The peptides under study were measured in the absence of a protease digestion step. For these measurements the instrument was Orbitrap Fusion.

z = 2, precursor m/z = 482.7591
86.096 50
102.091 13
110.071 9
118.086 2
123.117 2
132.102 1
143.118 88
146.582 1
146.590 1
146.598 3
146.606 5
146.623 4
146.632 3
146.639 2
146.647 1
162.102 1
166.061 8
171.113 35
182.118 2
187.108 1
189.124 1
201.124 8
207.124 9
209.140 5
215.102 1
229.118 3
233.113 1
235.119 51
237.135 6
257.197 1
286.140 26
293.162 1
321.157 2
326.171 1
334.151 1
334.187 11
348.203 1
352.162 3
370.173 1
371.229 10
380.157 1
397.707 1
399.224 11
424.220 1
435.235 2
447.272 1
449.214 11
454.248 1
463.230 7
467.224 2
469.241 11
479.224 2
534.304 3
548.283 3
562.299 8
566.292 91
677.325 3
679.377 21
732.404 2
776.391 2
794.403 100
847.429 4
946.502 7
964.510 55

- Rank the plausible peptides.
  GLDIPHVDV (0.95)

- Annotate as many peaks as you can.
  86.10,Imm-L/I
110.07,Imm-H
118.09,y_1+
143.12,a_2+
171.11,b_2+
201.12,internal LD-CO
207.12,internal PH-CO
209.14,internal HV-CO
215.10,y_2-H2O+
229.12,internal LD
233.11,y_2+
235.12,internal PH
237.14,internal HV
286.14,b_3+
326.17,internal DIP
334.19,internal PHV
348.20,internal IPH
352.16,internal HVD
371.23,a_4+
397.71,y_7++
399.22,b_4+
424.22,b_8++
447.27,internal IPHV
449.21,internal PHVD
454.25,y_8++
463.23,internal DIPH
469.24,y_4+
548.28,y_5-H2O+
566.29,y_5+
679.38,y_6+
732.40,b_7+
776.39,y_7-H2O+
794.40,y_7+
847.43,b_8+
964.51,precursor+

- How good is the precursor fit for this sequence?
  By calculation the m/z is 482.7585, which means an error of +1.1 ppm.

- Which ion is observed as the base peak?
  The peak at m/z 794.403 comes from y_7+, that is, the last 7 residues (DIPHVDV), charge 1+.

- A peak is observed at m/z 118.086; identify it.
  m/z 118.086 = y_1+; the last residue (V), charge 1+.